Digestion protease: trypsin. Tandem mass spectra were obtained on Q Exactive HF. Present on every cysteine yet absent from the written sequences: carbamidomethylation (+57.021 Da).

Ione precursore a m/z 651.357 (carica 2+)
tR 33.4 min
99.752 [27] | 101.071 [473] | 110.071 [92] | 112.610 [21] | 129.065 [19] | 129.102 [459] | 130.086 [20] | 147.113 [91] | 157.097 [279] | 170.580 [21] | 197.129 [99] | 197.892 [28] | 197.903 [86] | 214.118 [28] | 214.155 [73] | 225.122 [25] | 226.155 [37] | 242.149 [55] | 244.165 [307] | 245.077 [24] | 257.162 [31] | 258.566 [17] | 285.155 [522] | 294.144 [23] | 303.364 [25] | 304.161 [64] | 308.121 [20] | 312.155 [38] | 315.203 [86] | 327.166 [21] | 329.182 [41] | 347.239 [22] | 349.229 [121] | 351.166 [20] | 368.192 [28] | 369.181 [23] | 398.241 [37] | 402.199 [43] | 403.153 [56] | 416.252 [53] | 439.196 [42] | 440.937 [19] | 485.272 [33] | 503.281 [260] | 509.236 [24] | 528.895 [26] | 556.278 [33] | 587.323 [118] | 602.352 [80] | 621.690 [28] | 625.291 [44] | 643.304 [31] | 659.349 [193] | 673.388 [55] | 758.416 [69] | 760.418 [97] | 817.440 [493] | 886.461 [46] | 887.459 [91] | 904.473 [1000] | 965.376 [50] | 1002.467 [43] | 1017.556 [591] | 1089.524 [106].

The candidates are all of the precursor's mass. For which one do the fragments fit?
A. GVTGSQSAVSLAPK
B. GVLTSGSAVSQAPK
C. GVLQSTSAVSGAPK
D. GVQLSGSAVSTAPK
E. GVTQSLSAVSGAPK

D, peptide GVQLSGSAVSTAPK.

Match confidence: confident, 99%
Assignments: 904.473 -> y10 | 1017.556 -> y11 | 285.155 -> b3 | 817.440 -> y9 | 101.071 -> immonium Q | 129.102 -> a2 | 244.165 -> y2 | 157.097 -> b2 | 503.281 -> y5 | 760.418 -> y8 | 147.113 -> y1 | 315.203 -> y3 | 602.352 -> y6 | 214.155 -> internal-QL-CO | 673.388 -> y7 | 242.149 -> internal-QL | 416.252 -> y4 | 886.461 -> b10 | 329.182 -> internal-QLS | 226.155 -> y2-H2O | 398.241 -> b4 | 485.272 -> b5 | 257.162 -> a3 | 130.086 -> y1-NH3